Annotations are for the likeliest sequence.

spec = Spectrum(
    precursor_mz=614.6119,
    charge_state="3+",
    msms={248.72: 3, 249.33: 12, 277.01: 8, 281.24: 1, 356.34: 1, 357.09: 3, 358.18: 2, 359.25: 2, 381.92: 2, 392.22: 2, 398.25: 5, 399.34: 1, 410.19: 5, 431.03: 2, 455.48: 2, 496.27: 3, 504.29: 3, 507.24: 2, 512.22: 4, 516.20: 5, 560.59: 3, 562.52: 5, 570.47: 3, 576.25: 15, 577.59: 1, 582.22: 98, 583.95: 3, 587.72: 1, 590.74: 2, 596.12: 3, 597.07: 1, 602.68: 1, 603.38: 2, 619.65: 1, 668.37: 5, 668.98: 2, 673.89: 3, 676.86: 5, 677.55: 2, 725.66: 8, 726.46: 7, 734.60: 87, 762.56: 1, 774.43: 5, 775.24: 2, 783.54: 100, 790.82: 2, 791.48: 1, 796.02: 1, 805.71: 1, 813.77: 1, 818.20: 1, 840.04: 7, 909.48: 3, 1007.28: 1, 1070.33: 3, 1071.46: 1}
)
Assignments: 783.54 y13++, 582.22 prec-H3PO4+++, 734.60 y13-H3PO4++, 725.66 y12++, 277.01 b2+, 840.04 y14++, 774.43 y13-H2O++, 668.37 y11++, 676.86 y12-H3PO4++, 398.25 y4-H3PO4+, 562.52 y10-H3PO4++, 512.22 y5-H3PO4+, 496.27 y4+, 504.29 y8++, 248.72 y4++, 673.89 b11++, 909.48 y8-H3PO4+, 455.48 y8-H3PO4++, 790.82 y14-H3PO4++, 399.34 y4-H3PO4+ 13C
Top candidate: YLDDNTIFHLNPS(ph)GR
Estimated confidence: very strong
Other candidates: -
Modifications: phosphorylation on S13
Elemental formula: C78H117N22O28P
Precursor mass error: -0.4 ppm
Intensity explained: 78%
Bonds covered: 6 of 14
Precursor neutral mass: 1840.814 Da

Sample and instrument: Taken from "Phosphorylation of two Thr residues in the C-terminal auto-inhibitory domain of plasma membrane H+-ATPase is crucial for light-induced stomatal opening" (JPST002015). Organism of origin: Arabidopsis thaliana. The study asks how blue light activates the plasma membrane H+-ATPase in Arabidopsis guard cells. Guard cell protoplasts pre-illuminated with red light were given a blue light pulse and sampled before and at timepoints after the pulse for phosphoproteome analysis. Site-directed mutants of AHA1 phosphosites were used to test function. Guard cell protoplasts stopped with TCA; urea lysis, reduction/alkylation, Lys-C/trypsin digestion, phosphopeptide enrichment by HAMMOC (lactic acid-modified titania); nanoLC-MS/MS on C18, LTQ-Orbitrap, DDA top-10. Sample details: material: guard cell protoplasts; extract: phosphopeptides (HAMMOC enrichment). The protein sample was treated with trypsin for digestion. Acquisition instrument: LTQ Orbitrap. Low-resolution MS/MS; allow 0.5 m/z on fragment masses.